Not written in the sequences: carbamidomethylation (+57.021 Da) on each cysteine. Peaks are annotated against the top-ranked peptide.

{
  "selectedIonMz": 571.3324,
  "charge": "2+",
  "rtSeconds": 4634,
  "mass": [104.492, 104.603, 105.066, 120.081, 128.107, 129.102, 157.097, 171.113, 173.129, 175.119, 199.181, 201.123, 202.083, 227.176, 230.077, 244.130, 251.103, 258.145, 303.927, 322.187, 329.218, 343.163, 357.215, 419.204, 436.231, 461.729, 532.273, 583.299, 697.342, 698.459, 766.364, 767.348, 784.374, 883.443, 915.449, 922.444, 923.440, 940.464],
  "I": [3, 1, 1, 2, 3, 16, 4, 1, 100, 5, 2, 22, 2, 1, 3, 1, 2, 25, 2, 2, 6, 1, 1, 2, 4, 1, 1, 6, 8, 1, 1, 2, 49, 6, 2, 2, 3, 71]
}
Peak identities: y1 +R at 175.119, y6 at 698.459
Possible peptides:
1. ADGTVTLVLPR (low, 60%)

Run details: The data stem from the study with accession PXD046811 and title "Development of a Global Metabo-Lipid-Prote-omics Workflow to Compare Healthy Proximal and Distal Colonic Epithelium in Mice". Species of origin: Mus musculus. Conditions of this sample: genotype: wild type; health: healthy. Proteolytic enzyme: trypsin. Spectra were acquired by HCD fragmentation; the instrument was Q Exactive HF-X.